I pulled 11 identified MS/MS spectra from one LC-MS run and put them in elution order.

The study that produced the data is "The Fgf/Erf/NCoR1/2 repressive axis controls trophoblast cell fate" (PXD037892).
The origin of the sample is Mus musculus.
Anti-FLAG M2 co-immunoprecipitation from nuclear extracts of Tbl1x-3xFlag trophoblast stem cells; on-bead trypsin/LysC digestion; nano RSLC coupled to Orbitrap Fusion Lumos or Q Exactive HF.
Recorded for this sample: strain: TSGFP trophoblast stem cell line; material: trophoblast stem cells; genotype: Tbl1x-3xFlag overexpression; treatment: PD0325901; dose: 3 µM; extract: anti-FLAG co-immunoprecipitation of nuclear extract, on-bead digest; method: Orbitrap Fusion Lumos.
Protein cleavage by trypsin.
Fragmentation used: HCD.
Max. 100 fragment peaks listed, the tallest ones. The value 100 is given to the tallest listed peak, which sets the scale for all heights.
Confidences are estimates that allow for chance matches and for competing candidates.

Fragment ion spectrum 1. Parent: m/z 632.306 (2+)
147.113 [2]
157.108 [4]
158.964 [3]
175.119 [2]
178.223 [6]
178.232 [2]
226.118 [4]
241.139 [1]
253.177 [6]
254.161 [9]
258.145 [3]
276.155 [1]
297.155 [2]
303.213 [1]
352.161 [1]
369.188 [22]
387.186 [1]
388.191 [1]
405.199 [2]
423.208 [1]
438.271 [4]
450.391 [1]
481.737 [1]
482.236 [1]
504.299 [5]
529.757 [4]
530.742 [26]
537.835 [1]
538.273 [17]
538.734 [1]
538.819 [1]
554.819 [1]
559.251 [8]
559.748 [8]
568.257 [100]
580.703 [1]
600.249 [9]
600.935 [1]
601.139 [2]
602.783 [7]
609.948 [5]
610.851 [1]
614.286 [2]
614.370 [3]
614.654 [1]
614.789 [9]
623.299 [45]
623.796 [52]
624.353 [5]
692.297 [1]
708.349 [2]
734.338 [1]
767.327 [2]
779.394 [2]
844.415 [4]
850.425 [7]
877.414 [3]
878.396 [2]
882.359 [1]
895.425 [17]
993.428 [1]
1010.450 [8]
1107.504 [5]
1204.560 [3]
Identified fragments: y1 +K (147.11) | y8 (895.43) | y9 +D (1010.45) | y10 +P (1107.50) | b2 +RP (254.16) | b3 +D (369.19) | b9 2+ (530.74) | b10 2+ +G (559.25) | y8-H2O (877.41) | y8-NH3 (878.40) | y9-NH3 (993.43) | b3-NH3 (352.16) | prec-H2O 2+ (623.30) | prec-NH3 2+ (623.80)
ID: RPDQQLQGDGK and a sodium ion in place of a proton (+21.982 Da), position not fixed by the fragments
Posterior probability: 90%
Lower-ranked matches: n/a
Source protein: SERPINE1 mRNA-binding protein 1 (Serbp1, Q9CY58) | Residues: 112-122

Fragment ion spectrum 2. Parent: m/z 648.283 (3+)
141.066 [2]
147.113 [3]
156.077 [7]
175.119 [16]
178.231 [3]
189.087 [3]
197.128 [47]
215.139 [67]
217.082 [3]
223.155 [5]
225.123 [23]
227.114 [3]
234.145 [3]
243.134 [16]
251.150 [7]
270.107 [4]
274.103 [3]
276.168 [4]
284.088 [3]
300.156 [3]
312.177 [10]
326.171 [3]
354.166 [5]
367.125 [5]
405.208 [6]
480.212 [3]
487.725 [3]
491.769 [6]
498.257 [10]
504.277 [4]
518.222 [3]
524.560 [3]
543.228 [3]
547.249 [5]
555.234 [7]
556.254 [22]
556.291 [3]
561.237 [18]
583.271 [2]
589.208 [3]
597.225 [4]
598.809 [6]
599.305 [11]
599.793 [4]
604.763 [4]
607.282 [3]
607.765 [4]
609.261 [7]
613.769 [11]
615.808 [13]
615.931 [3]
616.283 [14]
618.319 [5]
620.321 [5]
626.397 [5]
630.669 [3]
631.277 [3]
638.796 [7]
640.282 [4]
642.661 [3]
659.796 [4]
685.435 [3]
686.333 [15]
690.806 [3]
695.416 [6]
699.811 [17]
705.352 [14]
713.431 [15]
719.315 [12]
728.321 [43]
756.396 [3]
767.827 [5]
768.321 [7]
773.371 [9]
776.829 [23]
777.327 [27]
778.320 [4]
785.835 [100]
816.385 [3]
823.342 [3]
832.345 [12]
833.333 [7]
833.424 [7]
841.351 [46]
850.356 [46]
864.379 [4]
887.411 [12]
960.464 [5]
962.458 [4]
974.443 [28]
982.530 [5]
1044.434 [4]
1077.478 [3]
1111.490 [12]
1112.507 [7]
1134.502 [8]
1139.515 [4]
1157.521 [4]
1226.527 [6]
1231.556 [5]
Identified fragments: y1 +R (175.12) | y2 +H (312.18) | y3 +W (498.26) | y4 +T (599.31) | y4 2+ (300.16) | y5 +S (686.33) | y6 +S (773.37) | y7 +N (887.41) | y8 +S (974.44) | y8 2+ (487.73) | y9 2+ +H (556.25) | y10 +D (1226.53) | y10 2+ (613.77) | y12 2+ +TA (699.81) | y13 2+ +G (728.32) | y14 2+ +N(+0.98) (785.84) | y15 2+ +E (850.36) | b2 +EL (243.13) | y9-H2O 2+ (547.25) | y10-H2O 2+ (604.76) | y11-H2O 2+ (640.28) | y12-H2O 2+ (690.81) | y13-H2O 2+ (719.32) | y14-H2O 2+ (776.83) | y14-NH3 2+ (777.33) | y15-H2O 2+ (841.35) | b2-H2O (225.12) | b3-H2O (354.17) | a2 (215.14) | internal ST (189.09) | internal N(+0.98)GT (274.10)
ID: ELEN(+0.98)GTADHSNSSTWHR selected as M+1
Posterior probability: 90%
Lower-ranked matches: n/a
Share of listed intensity explained: 60% | Source protein: Inactive tyrosine-protein kinase PRAG1 (Prag1, Q571I4) | Residues: 632-648

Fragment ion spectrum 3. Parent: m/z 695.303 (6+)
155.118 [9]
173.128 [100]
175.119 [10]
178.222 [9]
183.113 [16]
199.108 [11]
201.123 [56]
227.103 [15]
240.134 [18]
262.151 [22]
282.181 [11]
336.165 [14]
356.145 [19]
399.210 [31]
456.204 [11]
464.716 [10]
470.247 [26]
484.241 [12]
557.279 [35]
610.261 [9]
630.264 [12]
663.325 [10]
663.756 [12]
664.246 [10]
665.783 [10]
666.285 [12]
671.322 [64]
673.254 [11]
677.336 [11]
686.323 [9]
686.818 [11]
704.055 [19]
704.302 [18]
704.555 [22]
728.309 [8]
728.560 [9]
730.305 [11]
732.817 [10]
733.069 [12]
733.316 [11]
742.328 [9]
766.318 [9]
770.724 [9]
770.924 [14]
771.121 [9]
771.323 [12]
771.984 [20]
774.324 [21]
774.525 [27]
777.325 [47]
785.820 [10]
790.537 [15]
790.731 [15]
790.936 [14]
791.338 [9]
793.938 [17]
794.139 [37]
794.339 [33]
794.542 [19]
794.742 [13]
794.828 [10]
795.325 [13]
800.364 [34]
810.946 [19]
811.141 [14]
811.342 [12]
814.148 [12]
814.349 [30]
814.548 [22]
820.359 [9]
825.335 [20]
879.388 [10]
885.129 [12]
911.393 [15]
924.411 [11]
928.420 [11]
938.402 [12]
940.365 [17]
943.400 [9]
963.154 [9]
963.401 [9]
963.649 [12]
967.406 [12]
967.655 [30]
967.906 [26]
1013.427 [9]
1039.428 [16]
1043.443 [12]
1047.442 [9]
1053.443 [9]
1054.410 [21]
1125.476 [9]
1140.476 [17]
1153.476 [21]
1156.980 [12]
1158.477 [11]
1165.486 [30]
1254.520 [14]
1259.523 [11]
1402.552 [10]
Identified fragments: y1 +R (175.12) | y2 +S (262.15) | y3 +H (399.21) | y4 +A (470.25) | y5 +S (557.28) | y6 +N (671.32) | y6 2+ (336.17) | y7 +E (800.36) | y8 +Q (928.42) | y8 2+ (464.72) | y9 +D (1043.44) | y10 +D (1158.48) | y11 +T (1259.52) | y11 2+ (630.26) | y12 2+ +A (665.78) | y13 2+ +E (730.31) | y14 2+ +E (794.83) | y20 2+ (1165.49) | y20 3+ (777.33) | y24 3+ (938.40) | b2 +VT (201.12) | y8-NH3 (911.39) | y8-NH3 2+ (456.20) | y10-H2O (1140.48) | y14-H2O 2+ (785.82) | y20-NH3 2+ (1156.98) | b2-H2O (183.11) | b3-H2O (282.18) | b5-NH3 (484.24) | b8-NH3 (879.39) | a2 (173.13) | internal PE-CO (199.11) | internal PE (227.10) | internal PEE (356.15) | internal PEEEEK (742.33) | y12 2+ isotope (666.29) | y14 2+ isotope (795.33)
ID: VTVSNEHEEVDNPEEKPEEEEKEEATDDQENSAHSR selected as M+1
Posterior probability: 85%
Lower-ranked matches: n/a
Share of listed intensity explained: 46% | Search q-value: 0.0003 | Source protein: Histone-lysine N-methyltransferase SETD5 (Setd5, Q5XJV7) | Residues: 472-507

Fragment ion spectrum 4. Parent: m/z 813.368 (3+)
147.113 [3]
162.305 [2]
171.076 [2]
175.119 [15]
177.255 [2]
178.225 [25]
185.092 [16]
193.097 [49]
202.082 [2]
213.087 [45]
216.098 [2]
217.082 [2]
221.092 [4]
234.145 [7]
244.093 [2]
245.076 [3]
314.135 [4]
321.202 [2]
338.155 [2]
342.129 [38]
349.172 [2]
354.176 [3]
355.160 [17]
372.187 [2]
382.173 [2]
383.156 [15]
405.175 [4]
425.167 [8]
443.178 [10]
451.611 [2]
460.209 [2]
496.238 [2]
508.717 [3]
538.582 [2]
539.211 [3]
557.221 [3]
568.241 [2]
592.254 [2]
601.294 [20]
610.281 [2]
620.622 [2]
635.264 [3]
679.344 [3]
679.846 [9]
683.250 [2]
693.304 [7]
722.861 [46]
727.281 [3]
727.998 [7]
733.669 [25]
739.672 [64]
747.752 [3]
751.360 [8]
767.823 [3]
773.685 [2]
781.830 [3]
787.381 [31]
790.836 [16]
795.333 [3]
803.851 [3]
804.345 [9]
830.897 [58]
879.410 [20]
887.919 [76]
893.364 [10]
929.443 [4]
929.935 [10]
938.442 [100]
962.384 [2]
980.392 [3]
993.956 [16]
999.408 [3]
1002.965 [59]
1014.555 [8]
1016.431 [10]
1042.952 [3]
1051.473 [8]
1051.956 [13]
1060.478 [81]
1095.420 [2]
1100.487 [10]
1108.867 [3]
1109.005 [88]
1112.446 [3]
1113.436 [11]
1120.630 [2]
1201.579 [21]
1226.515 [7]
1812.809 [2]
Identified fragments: y1 +R (175.12) | y6 (751.36) | y7 +Q (879.41) | y10 +PPQ (1201.58) | y10 2+ (601.29) | y11 2+ +R (679.34) | y12 2+ +S (722.86) | y13 2+ +E (787.38) | y14 2+ +S (830.90) | y15 2+ +N (887.92) | y16 2+ +T (938.44) | y17 2+ +E (1002.97) | y18 2+ +D (1060.48) | y19 2+ +P (1109.01) | y19 3+ (739.67) | b2 +GY (221.09) | y16-H2O 2+ (929.44) | y16-NH3 2+ (929.94) | y17-H2O 2+ (993.96) | y18-H2O 2+ (1051.47) | y18-NH3 2+ (1051.96) | y19-NH3 2+ (1100.49) | a2 (193.10) | internal PD-CO (185.09) | internal NS (202.08) | internal PD (213.09) | internal TN (216.10) | internal SE (217.08) | internal DE (245.08) | internal PDE (342.13) | internal PQQ (354.18) | internal PDET (443.18) | internal PDETN (557.22) | y11 2+ isotope (679.85)
ID: GYPDETNSESRPPQQSC(+45.99)VLQR selected as M+1
Posterior probability: 99%
Lower-ranked matches: n/a
Share of listed intensity explained: 77% | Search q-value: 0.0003 | Source protein: Nuclear speckle splicing regulatory protein 1 (Nsrp1, Q5NCR9) | Residues: 215-235

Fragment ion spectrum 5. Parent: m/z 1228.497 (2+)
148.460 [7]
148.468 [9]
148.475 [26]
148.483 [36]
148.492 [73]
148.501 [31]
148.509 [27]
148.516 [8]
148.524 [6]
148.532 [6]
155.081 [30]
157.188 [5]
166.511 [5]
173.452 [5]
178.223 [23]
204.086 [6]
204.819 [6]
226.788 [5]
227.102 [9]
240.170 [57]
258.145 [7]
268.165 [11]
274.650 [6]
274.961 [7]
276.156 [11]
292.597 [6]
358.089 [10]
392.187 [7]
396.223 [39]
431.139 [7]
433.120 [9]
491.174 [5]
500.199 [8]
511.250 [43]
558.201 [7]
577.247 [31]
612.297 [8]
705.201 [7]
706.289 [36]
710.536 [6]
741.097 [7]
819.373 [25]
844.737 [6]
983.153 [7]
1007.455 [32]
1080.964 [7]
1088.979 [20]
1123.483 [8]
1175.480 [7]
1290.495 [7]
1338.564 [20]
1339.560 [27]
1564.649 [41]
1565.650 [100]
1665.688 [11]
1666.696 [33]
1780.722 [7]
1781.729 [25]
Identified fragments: y2 +EK (276.16) | y5 +ADD (577.25) | y6 +E (706.29) | y7 +L (819.37) | y9 +ST (1007.46) | y12 +SED (1338.56) | y14 +PE (1564.65) | y15 +T (1665.69) | y16 +D (1780.72) | b4 (433.12) | y2-H2O (258.15) | b3-H2O (358.09) | internal PGI (268.17) | internal PGIQ (396.22) | internal EADD (431.14) | internal PGIQD (511.25) | internal PESED (558.20) | internal PGIQDT (612.30) | y12 isotope (1339.56) | y14 isotope (1565.65) | y15 isotope (1666.70) | y16 isotope (1781.73)
ID: EC(+45.99)PGIQDTPESEDSTLEADDEK selected as M+2
Posterior probability: 90%
Lower-ranked matches: n/a
Share of listed intensity explained: 52% | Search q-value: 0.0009 | Source protein: WD repeat-containing protein 3 (Wdr3, Q8BHB4) | Residues: 239-260

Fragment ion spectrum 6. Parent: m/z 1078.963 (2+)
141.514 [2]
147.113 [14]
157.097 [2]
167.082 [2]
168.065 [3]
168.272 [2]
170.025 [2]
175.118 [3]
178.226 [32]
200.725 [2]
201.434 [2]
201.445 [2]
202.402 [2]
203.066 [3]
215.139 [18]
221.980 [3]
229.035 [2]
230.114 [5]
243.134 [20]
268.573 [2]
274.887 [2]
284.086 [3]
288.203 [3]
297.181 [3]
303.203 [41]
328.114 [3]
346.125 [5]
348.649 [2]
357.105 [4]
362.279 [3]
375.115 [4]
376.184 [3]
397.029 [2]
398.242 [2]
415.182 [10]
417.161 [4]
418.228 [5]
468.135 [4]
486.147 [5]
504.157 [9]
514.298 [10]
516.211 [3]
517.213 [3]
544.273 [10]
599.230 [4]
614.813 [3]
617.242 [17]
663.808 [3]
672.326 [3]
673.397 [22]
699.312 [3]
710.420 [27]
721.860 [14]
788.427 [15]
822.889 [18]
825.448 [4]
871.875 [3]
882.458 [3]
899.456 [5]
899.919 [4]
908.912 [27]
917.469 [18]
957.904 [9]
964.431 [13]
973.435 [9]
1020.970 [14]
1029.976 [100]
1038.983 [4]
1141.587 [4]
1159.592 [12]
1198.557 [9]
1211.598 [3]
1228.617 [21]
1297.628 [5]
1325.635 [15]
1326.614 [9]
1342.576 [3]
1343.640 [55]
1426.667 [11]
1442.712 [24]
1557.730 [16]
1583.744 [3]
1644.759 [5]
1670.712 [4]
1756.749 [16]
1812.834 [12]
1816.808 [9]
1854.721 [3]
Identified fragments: y1 +K (147.11) | y3 +GV (303.20) | y4 +D (418.23) | y6 +RV (673.40) | y7 +D (788.43) | y8 +E (917.47) | y10 +EL (1159.59) | y11 2+ +S(+79.97) (663.81) | y15 2+ (871.88) | y17 2+ +GD (957.90) | b2 +LE (243.13) | b4 +GD (415.18) | b6 +SD (617.24) | b16 (1854.72) | y8-H2O (899.46) | y10-H2O (1141.59) | y11-H3PO4 (1228.62) | y11-H3PO4 2+ (614.81) | y12-H3PO4 (1343.64) | y12-H3PO4 2+ (672.33) | y13-H3PO4 (1442.71) | y13-H3PO4 2+ (721.86) | y14-H3PO4 (1557.73) | y15-H3PO4 (1644.76) | y15-H3PO4 2+ (822.89) | y17-H3PO4 (1816.81) | y17-H3PO4 2+ (908.91) | y18-H3PO4 2+ (973.44) | b6-H2O (599.23) | b16-H3PO4 (1756.75) | a2 (215.14) | prec-H3PO4 2+ (1029.98) | internal GV (157.10) | internal DS (203.07) | internal GDSD (375.12) | internal DSDV (417.16)
ID: LEGDSDVDS(+79.97)ELEDRVDGVK
Posterior probability: 99%
Lower-ranked matches: n/a
Share of listed intensity explained: 66% | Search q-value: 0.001 | Source protein: Unconventional myosin-XVIIIa (Myo18a, Q9JMH9) | Residues: 1962-1980

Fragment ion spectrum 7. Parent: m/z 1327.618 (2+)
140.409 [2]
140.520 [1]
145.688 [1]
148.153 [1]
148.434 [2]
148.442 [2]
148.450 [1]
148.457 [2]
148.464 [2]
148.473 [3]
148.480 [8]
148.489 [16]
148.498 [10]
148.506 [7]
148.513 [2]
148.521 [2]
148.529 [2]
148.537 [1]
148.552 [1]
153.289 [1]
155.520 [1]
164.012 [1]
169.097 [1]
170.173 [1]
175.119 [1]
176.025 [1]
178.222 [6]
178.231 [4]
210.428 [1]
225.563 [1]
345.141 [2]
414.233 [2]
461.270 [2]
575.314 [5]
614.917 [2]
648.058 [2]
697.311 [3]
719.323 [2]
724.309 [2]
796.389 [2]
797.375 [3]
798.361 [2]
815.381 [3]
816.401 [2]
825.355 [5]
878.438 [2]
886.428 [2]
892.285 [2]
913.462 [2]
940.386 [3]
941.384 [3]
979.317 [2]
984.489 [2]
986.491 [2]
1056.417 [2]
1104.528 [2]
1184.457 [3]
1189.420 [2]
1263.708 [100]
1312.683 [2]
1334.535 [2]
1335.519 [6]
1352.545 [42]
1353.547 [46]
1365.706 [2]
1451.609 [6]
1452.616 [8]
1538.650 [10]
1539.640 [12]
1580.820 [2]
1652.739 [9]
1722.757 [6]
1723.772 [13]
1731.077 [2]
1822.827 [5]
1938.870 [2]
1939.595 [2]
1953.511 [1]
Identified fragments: y4 (461.27) | y5 +N (575.31) | y6 +C(+45.99) (724.31) | y7 +T (825.36) | y8 +D (940.39) | y10 +ED (1184.46) | y12 +PA (1352.55) | y13 +V (1451.61) | y14 +S (1538.65) | y16 +AL (1722.76) | b7 (719.32) | y12-H2O (1334.54) | y12-NH3 (1335.52) | b2-H2O (169.10) | b8-NH3 (815.38) | b9-H2O (913.46) | b10-H2O (984.49) | b16-H2O (1580.82) | internal TEN (345.14) | internal NSLV (414.23) | y8 isotope (941.38) | y12 isotope (1353.55) | y13 isotope (1452.62) | y16 isotope (1723.77)
ID: VSTTENSLVALSVPAEDDTC(+45.99)NSQVK selected as M+1
Posterior probability: 90%
Lower-ranked matches: n/a
Share of listed intensity explained: 41% | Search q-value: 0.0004 | Source protein: LIM domain and actin-binding protein 1 (Lima1, Q9ERG0) | Residues: 323-347

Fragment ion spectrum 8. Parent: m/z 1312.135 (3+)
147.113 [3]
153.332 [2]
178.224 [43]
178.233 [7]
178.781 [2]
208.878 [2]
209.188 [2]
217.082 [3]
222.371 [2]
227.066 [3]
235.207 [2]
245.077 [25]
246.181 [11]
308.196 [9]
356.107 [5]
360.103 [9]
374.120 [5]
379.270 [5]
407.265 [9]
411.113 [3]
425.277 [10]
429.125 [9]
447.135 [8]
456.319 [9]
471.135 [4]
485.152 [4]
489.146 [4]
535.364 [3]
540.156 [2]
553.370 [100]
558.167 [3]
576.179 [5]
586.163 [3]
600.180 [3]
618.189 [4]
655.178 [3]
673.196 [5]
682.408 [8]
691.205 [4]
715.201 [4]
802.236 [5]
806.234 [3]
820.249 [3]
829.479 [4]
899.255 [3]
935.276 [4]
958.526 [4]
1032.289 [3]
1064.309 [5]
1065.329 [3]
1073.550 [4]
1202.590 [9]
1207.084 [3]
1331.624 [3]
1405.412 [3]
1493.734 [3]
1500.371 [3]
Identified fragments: y1 +K (147.11) | y2 +V (246.18) | y4 +PI (456.32) | y5 +P (553.37) | y6 +E (682.41) | y7 +F (829.48) | y8 +E (958.53) | y9 +D (1073.55) | y10 +E (1202.59) | y11 +E (1331.62) | b2 +ED (245.08) | b4 +SD (447.14) | b5 +E (576.18) | b6 +D (691.21) | b7 +E (820.25) | b8 +D (935.28) | b9 +E (1064.31) | b2-H2O (227.07) | b4-H2O (429.13) | b5-H2O (558.17) | b6-H2O (673.20) | b7-H2O (802.24) | a2 (217.08) | internal PPI (308.20) | internal EDE-H2O (356.11) | internal DED (360.10) | internal EDE (374.12) | internal PPIV (407.27) | internal DEDE (489.15)
ID: EDSDEDEDEEDEDDSDEDEDDEEEDEFEPPIVK selected as M+2
Posterior probability: 99%
Lower-ranked matches: n/a
Share of listed intensity explained: 68% | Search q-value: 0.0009 | Source protein: Nucleolin (Ncl, P09405) | Residues: 143-175

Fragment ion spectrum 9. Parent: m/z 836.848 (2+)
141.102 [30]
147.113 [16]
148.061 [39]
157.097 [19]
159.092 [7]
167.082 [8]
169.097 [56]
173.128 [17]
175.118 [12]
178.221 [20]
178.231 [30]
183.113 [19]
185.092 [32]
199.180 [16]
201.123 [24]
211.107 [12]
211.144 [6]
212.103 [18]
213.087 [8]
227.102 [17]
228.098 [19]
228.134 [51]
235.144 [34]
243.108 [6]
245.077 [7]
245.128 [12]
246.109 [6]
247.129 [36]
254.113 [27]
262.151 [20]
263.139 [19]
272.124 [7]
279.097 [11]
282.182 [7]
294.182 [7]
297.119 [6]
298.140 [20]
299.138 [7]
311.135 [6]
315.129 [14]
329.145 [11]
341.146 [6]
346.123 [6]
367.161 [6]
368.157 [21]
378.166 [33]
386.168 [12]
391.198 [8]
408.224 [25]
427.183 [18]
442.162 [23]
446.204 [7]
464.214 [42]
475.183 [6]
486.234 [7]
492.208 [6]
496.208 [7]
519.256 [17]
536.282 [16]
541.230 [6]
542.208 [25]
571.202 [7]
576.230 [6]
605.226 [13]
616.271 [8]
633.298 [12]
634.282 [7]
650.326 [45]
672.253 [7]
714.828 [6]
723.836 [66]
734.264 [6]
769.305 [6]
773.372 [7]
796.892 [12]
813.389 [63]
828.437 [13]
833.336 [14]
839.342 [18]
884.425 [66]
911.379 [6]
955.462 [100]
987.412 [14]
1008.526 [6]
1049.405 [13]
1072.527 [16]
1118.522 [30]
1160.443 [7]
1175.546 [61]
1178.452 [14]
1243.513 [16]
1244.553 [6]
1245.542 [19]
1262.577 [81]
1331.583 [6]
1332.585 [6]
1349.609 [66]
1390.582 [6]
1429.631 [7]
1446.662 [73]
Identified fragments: y1 +E (148.06) | y2 +V (247.13) | b2 +VY (263.14) | b3 +D (378.17) | b4 +Y (541.23) | b6 +YE (833.34) | b8 +TD (1049.41) | b9 +E (1178.45) | b2-H2O (245.13) | b9-H2O (1160.44) | a2 (235.14)
ID: VYDYYETDEFTVE
Posterior probability: 90%
Lower-ranked matches: n/a
Share of listed intensity explained: 12% | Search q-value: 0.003 | Source protein: Pregnancy zone protein (Pzp, Q61838) | Residues: 1468-1480 | Cleavage: one end was not made by the enzyme

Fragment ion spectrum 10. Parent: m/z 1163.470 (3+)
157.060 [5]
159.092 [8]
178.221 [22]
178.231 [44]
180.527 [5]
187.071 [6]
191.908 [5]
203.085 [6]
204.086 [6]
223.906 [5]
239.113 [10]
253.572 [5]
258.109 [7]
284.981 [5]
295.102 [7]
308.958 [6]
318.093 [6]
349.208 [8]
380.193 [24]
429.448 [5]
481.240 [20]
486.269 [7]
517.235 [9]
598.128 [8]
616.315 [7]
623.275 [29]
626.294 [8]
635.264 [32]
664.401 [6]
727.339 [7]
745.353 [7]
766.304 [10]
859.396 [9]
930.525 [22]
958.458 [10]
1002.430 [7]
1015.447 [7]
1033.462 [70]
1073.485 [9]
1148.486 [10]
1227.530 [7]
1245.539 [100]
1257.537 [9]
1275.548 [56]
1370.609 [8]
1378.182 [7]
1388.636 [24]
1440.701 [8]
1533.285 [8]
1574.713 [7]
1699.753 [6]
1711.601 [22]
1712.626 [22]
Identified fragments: y3 +TTK (349.21) | y4 +H (486.27) | y5 +C(+45.99) (635.26) | y6 +M (766.30) | y9 +GPL (1033.46) | y9 2+ (517.24) | y10 +D (1148.49) | y11 +P (1245.54) | y11 2+ (623.28) | b3 +IEH (380.19) | b4 +T (481.24) | b6 +YT (745.35) | b8 +GG (859.40) | b9 +V (958.46) | b10 +D (1073.49) | b12 +SD (1275.55) | b13 +L (1388.64) | b15 +GE (1574.71) | y9-H2O (1015.45) | y11-H2O (1227.53) | b5-H2O (626.29) | b6-H2O (727.34) | b12-H2O (1257.54) | b13-H2O (1370.61) | internal GE (187.07) | internal AM (203.09) | internal HT (239.11) | internal GEA (258.11) | internal DSD (318.09)
ID: IEHTYTGGVDSDLGEAMSDC(+45.99)DPDGPLMC(+45.99)HTTK selected as M+1
Posterior probability: 99%
Lower-ranked matches: n/a
Share of listed intensity explained: 67% | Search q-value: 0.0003 | Source protein: 116 kDa U5 small nuclear ribonucleoprotein component (Eftud2, O08810) | Residues: 448-479

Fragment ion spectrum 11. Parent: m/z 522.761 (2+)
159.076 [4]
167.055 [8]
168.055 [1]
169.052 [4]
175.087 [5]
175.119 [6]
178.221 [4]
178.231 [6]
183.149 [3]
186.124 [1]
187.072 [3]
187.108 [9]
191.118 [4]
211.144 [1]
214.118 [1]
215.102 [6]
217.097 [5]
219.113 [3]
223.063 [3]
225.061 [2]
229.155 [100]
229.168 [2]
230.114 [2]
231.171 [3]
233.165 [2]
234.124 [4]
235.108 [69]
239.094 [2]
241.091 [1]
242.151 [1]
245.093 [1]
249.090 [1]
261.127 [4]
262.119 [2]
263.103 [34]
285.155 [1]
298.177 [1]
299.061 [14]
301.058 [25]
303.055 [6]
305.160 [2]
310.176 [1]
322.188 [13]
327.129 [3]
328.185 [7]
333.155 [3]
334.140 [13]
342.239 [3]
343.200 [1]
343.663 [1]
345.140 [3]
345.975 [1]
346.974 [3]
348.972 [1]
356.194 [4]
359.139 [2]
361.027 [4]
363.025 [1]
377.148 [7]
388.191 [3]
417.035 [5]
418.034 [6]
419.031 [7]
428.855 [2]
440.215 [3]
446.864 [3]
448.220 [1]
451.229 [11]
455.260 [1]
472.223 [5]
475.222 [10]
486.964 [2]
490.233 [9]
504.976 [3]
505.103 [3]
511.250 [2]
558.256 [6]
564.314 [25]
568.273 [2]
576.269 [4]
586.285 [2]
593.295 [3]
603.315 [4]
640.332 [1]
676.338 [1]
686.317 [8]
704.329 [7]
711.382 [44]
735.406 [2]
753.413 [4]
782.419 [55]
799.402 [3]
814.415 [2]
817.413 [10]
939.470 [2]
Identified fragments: y1 +R (175.12) | y2 +F (322.19) | y3 +E (451.23) | y4 +L (564.31) | y5 +F (711.38) | y5 2+ (356.19) | y6 +A (782.42) | b2 +N(+0.98)F (263.10) | b3 +A (334.14) | y2-NH3 (305.16) | b2-H2O (245.09) | a2 (235.11) | internal FA-CO (191.12) | internal FA (219.11)
ID: N(+0.98)FAFLEFR
Posterior probability: 98%
Lower-ranked matches: n/a
Share of listed intensity explained: 42% | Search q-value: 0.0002 | Source protein: Splicing factor U2AF 65 kDa subunit (U2af2, P26369) | Residues: 196-203